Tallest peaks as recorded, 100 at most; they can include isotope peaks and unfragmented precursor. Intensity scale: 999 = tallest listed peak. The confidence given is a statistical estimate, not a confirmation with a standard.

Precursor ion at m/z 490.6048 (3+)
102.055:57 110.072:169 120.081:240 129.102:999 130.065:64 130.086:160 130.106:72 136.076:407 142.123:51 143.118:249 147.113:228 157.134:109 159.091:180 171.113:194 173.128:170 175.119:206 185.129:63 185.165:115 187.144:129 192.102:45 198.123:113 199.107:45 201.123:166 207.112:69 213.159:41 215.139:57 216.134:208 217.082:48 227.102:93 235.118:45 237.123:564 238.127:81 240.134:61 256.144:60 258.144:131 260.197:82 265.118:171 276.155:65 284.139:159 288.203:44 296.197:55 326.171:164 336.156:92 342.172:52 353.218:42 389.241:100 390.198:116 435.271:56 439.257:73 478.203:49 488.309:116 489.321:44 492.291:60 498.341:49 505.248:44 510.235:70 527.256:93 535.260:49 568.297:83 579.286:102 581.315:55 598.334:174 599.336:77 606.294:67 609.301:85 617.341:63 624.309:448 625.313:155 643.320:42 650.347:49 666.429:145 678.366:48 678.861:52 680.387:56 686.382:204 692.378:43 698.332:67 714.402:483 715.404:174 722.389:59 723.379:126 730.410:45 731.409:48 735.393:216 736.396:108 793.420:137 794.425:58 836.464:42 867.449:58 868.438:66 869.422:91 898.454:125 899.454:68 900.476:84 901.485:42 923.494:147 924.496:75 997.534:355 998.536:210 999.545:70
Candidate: LGSSKPWPEVLEK
Posterior probability: 99%
PTMs: none | Precursor error: -0.0 ppm | Share of listed intensity explained: 38% | Cleavages seen: 10 of 12 | Order not shown by the fragments: S4-K5, P8-E9
Peak labels:
102.055 → imm. E
129.102 → y1-H2O
130.086 → y1-NH3
130.106 → y1-H2O M+1
143.118 → a2
147.113 → y1
159.091 → imm. W
171.113 → b2
240.134 → b3-H2O
258.144 → b3
276.155 → y2
326.171 → internal PEV
389.241 → y3
439.257 → internal PEVL
488.309 → y4
510.235 → internal PWPE
568.297 → internal PEVLE
609.301 → internal PWPEV
650.347 → y11++
678.861 → y12++
714.402 → y6
715.404 → y6 M+1
722.389 → internal PWPEVL
900.476 → y7
901.485 → y7 M+1
997.534 → y8
998.536 → y8 M+1
999.545 → y8 M+2

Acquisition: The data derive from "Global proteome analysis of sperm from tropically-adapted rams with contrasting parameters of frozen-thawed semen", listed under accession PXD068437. The sample was taken from Ovis aries. Conditions of this sample: strain: hair sheep. The proteins were cleaved with trypsin. MS used: Q Exactive Plus.